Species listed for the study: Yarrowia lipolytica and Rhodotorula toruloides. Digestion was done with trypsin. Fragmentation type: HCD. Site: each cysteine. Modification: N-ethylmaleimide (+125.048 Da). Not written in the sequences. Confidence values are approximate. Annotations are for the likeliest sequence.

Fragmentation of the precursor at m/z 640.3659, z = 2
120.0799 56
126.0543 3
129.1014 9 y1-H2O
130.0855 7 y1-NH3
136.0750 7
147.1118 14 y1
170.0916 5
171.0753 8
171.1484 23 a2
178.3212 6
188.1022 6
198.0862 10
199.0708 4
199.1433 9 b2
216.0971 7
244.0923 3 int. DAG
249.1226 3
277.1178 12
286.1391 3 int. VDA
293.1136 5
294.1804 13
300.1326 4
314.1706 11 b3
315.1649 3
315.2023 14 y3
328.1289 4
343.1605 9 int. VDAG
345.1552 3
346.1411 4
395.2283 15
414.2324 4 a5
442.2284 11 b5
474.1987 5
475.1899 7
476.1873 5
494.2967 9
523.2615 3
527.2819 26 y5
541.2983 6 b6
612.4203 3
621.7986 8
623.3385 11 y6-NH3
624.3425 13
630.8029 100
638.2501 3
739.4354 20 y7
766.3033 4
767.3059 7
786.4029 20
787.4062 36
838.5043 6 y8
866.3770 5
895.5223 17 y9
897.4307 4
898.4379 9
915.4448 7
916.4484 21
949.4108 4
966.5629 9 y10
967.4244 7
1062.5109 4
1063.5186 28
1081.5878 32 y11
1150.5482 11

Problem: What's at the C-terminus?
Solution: Lysine, i.e. K.

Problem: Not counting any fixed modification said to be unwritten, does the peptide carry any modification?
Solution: None to report.

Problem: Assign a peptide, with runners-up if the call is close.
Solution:
- VVDAGVVIPDPAK - 99%
Likely interfering peptide: QSFEYEVTFK, charge 2, m/z 639.31; its peaks: b2 (216.0971), y2 (294.1804), y3 (395.2283), y4 (494.2967), y6 (786.4029), y7 (915.4448), y8 (1062.5109)